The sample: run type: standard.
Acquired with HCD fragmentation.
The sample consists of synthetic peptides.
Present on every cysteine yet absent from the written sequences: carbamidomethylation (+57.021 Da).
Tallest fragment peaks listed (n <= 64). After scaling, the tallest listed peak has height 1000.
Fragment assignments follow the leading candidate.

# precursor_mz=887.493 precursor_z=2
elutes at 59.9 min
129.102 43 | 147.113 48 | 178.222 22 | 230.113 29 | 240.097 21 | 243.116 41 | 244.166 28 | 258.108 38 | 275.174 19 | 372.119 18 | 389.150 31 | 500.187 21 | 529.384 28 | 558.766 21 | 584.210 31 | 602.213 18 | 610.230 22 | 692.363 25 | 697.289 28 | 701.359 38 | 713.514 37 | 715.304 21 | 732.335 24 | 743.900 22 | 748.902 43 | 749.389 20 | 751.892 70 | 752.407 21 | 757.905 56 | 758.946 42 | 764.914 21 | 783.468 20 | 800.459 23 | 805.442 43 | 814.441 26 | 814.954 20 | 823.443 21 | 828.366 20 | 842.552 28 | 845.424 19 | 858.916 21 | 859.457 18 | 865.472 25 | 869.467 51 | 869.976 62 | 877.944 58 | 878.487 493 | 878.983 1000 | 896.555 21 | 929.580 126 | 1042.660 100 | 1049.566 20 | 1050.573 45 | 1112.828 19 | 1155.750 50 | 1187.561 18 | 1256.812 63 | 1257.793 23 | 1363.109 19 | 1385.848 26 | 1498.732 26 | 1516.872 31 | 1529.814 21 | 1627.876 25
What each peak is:
147.113 → y1
529.384 → y4
713.514 → y6
842.552 → y7
929.580 → y8
1042.660 → y9
1155.750 → y10
1256.812 → y11
1385.848 → y12
1516.872 → y13
758.946 → y13^2+
258.108 → b2
389.150 → b3
732.335 → b6
701.359 → b12^2+
757.905 → b13^2+
1627.876 → b14
814.441 → b14^2+
129.102 → y1-18
814.954 → y14-17^2+
240.097 → b2-18
372.119 → b3-17
500.187 → b4-18
602.213 → b5-17
715.304 → b6-17
828.366 → b7-17
692.363 → b12-18^2+
748.902 → b13-18^2+
749.389 → b13-17^2+
805.442 → b14-18^2+
230.113 → a2
878.487 → p-18^2+
878.983 → p-17^2+
First choice: QEMETLLSEAIRLIK
Chance of being right: 0.99
Elemental formula: C77H136N20O25S | Explained intensity: 75% | Observed mass: 1772.971 Da